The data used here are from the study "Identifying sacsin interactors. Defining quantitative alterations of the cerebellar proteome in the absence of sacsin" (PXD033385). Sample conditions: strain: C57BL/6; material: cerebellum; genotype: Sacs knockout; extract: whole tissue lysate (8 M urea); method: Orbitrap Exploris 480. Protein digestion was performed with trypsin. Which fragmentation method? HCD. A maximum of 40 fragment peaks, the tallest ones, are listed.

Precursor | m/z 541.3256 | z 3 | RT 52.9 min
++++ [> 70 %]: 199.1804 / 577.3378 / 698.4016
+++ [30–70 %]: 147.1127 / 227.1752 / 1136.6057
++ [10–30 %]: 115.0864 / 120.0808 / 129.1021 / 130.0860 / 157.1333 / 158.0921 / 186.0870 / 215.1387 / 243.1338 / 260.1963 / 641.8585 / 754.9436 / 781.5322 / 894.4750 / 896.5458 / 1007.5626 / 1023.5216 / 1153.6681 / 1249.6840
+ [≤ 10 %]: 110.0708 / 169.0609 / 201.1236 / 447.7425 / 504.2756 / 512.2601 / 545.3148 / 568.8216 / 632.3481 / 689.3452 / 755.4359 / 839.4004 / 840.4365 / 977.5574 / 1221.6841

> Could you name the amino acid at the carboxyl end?
It is lysine (K).

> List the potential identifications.
LILEPNNRDIALLK (99%)

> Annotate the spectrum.
y1-18 at 129.1021, y1-17 at 130.0860, y1 at 147.1127, a2 at 199.1804, LE-28 internal at 215.1387, b2 at 227.1752, LE internal at 243.1338, y2 at 260.1963, y10-17^2 at 568.8216, y10^2 at 577.3378, y11^2 at 641.8585, y12^2 at 698.4016, y13^2 at 754.9436, y10 at 1153.6681, b11 at 1249.6840

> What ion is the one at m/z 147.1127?
The peak at m/z 147.1127 is the ion y1, which here means the last residue (K), charge 1+.